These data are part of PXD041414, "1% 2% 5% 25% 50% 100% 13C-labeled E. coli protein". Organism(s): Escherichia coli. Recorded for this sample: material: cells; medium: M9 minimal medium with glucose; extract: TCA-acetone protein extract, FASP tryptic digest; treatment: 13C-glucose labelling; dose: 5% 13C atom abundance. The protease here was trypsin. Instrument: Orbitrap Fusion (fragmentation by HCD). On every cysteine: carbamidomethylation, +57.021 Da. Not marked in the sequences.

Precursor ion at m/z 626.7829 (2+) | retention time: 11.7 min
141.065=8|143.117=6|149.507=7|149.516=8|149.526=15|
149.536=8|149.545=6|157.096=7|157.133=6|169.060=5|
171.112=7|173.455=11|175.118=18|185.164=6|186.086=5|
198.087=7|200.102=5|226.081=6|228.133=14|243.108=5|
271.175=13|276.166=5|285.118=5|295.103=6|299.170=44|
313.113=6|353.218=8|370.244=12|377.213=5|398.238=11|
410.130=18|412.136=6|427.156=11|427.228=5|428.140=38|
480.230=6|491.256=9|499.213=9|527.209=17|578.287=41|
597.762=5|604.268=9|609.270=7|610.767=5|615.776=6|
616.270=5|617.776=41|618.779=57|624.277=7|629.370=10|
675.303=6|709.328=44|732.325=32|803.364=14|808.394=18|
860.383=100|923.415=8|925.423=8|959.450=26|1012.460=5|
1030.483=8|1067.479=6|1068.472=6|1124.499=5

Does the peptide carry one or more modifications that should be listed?
Modifications to report: none.

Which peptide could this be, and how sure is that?
#1 QGGSDVMSNTTR: high

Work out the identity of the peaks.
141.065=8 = none|143.117=6 = none|149.507=7 = none|149.516=8 = none|149.526=15 = none|
149.536=8 = none|149.545=6 = none|157.096=7 = none|157.133=6 = none|169.060=5 = b2-NH3|
171.112=7 = none|173.455=11 = none|175.118=18 = y1|185.164=6 = none|186.086=5 = b2|
198.087=7 = none|200.102=5 = none|226.081=6 = b3-NH3|228.133=14 = none|243.108=5 = b3|
271.175=13 = none|276.166=5 = y2|285.118=5 = none|295.103=6 = none|299.170=44 = none|
313.113=6 = b4-NH3|353.218=8 = none|370.244=12 = none|377.213=5 = y3|398.238=11 = none|
410.130=18 = none|412.136=6 = none|427.156=11 = b5-H2O|427.228=5 = none|428.140=38 = b5-NH3|
480.230=6 = none|491.256=9 = y4|499.213=9 = none|527.209=17 = b6-NH3|578.287=41 = y5|
597.762=5 = none|604.268=9 = none|609.270=7 = none|610.767=5 = none|615.776=6 = none|
616.270=5 = none|617.776=41 = parent-H2O++|618.779=57 = none|624.277=7 = none|629.370=10 = none|
675.303=6 = none|709.328=44 = y6|732.325=32 = none|803.364=14 = none|808.394=18 = y7|
860.383=100 = none|923.415=8 = y8|925.423=8 = none|959.450=26 = none|1012.460=5 = none|
1030.483=8 = none|1067.479=6 = y10|1068.472=6 = none|1124.499=5 = y11

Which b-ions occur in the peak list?
b2 and b3.

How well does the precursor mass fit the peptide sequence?
By calculation the m/z is 626.7830, which means an error of -0.1 ppm.